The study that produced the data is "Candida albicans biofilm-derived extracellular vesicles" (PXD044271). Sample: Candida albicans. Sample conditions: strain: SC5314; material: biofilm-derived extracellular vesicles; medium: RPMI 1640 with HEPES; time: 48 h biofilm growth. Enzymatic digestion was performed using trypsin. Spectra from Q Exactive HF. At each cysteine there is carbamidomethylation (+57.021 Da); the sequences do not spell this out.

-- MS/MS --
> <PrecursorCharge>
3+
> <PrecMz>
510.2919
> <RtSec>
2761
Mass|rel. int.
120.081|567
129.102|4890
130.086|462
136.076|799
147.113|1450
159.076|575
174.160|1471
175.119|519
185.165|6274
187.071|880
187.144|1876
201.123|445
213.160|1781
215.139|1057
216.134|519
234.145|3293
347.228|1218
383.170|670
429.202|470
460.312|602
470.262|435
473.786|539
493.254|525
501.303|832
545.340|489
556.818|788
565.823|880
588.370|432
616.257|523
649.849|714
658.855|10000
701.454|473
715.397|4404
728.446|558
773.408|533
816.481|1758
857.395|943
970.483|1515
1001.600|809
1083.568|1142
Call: VLGEEGKDIQIISK
Reliability: 99%
Elemental formula: C67H117N17O23
Theoretical neutral mass: 1527.8508 Da
Precursor mass error: +2.0 ppm
Explained intensity: 76%
Bond coverage: 11 of 13
Protein's organism: Candida albicans
Observed mass: 1527.854 Da
Order taken from the database: G3-E4, G6-K7
Interpreted peaks: 129.102: y1-H2O | 130.086: y1-NH3 | 147.113: y1 | 159.076: internal GE-CO | 185.165: a2 | 187.071: internal GE | 201.123: internal IS | 213.160: b2 | 216.134: y2-H2O | 234.145: y2 | 347.228: y3 | 460.312: y4 | 470.262: internal DIQI | 501.303: y9++ | 556.818: y10-H2O++ | 565.823: y10++ | 588.370: y5 | 649.849: y12-H2O++ | 658.855: y12++ | 701.454: y6 | 715.397: y13++ | 816.481: y7 | 1001.600: y9